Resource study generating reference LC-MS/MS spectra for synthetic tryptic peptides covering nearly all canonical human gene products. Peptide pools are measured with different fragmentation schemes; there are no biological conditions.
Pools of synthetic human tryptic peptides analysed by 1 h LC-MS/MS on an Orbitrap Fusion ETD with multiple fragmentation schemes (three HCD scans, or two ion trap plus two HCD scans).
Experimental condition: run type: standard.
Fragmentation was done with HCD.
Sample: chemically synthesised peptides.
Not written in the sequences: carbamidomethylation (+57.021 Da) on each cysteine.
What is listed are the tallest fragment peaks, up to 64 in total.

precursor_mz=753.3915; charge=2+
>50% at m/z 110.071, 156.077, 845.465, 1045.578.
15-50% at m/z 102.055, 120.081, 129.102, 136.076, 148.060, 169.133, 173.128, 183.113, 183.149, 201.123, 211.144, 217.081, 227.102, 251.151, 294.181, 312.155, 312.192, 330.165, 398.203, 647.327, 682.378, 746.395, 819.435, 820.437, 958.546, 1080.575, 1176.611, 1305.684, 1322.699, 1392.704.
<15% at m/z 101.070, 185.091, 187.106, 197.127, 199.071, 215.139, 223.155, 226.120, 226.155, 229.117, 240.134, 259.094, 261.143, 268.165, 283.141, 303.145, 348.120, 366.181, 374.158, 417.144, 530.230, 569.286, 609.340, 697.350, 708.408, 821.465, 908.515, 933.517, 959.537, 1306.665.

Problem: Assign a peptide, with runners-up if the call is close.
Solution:
1) ISEMSLVVRTSFH, 0.99

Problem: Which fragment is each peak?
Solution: 110.071 [imm(H)], 156.077 [y1], 1045.578 [y9], 845.465 [y7], 312.155 [b3-H2O], 201.123 [b2], 1176.611 [y10], 746.395 [y6], 958.546 [y8], 120.081 [imm(F)], 173.128 [a2], 217.081 [SE internal], 183.113 [b2-H2O], 102.055 [imm(E)], 647.327 [y5], 330.165 [b3], 1392.704 [y12], 348.120 [SEM internal], 303.145 [y2], 199.071 [SE-H2O internal], 530.230 [b5-H2O]

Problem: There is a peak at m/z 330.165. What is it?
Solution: The signal at m/z 330.165 is annotated b3: the first 3 residues (ISE), charge 1+.